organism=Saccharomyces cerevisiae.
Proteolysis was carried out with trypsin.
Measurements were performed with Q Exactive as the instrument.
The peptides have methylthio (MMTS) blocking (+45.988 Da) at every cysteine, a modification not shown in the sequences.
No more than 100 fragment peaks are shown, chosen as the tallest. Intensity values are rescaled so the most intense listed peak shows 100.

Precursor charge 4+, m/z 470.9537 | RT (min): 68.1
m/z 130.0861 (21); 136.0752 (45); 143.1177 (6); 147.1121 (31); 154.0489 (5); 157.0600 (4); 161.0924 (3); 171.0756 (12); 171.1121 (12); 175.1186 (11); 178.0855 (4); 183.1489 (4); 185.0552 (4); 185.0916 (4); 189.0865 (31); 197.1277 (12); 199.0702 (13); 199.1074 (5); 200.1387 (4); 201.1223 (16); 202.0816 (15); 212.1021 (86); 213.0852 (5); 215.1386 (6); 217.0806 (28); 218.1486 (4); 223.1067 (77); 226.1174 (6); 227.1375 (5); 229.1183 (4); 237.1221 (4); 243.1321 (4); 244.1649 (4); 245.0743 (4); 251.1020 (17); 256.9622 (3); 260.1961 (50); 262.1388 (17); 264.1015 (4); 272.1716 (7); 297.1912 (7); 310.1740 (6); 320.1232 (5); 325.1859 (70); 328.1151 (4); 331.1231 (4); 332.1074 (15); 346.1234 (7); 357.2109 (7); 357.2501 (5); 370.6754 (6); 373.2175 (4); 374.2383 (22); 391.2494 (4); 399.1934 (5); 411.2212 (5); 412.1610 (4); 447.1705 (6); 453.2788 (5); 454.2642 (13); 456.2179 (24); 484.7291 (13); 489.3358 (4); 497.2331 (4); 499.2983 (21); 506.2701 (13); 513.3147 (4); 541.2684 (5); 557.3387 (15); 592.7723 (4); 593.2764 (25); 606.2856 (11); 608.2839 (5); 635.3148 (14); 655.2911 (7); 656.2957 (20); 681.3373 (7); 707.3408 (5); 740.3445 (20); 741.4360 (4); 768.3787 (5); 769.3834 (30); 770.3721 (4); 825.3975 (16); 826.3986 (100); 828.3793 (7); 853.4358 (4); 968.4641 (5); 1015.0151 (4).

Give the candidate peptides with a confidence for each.
SYSEETSEDIFHGHDK (99%)

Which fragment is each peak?
y1-NH3 = 130.0861, immonium Y = 136.0752, y1 = 147.1121, a2 = 223.1067, b2 = 251.1020, y2 = 262.1388, b3-H2O = 320.1232, int SEE-H2O = 328.1151, int SED = 332.1074, int SEE = 346.1234, y6²⁺ = 370.6754, y3 = 399.1934, int SEET = 447.1705, y4 = 456.2179, y8²⁺ = 484.7291, y10²⁺ = 592.7723, y5 = 593.2764, y6 = 740.3445, y7 = 853.4358

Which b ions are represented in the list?
b2.